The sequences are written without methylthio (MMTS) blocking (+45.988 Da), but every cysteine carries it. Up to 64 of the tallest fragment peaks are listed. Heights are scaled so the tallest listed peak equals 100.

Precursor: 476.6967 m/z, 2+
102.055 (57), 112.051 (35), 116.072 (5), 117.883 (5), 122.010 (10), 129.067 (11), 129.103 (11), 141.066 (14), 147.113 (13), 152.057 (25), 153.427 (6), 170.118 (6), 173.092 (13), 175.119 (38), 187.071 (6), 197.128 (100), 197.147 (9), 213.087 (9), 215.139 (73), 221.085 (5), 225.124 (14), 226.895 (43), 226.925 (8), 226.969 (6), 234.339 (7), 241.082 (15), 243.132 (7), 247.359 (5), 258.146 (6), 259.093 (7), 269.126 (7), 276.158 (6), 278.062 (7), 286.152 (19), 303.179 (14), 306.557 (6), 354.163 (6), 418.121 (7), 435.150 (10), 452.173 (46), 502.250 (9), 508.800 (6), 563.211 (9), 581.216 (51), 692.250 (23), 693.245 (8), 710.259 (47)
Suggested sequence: ELEECQR [near certain]
PTMs: only the fixed ones
Elemental formula: C36H61N11O15S2
Theoretical neutral mass: 951.3790 Da
Mass error: -0.2 ppm
Matched intensity: 52%
Bond coverage: 5 of 6
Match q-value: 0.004
Protein: E3 ubiquitin-protein ligase CHIP (STUB1, Q9UNE7)
Position in protein: 176-182
Organism: Homo sapiens
Residues the ladder does not order: E1-L2
Explained peaks: a1 at 102.06; y1 at 175.12; a2 at 215.14; b2-H2O at 225.12; EE-H2O internal at 241.08; b2 at 243.13; EE internal at 259.09; CQ internal at 278.06; y2-NH3 at 286.15; y2 at 303.18; b3-H2O at 354.16; y3-NH3 at 435.15; y3 at 452.17; y4-H2O at 563.21; y4 at 581.22; y5-H2O at 692.25; y5 at 710.26

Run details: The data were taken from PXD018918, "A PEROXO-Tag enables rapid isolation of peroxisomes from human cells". Sample species: Homo sapiens. The digesting enzyme was trypsin. Source instrument: Q Exactive HF-X.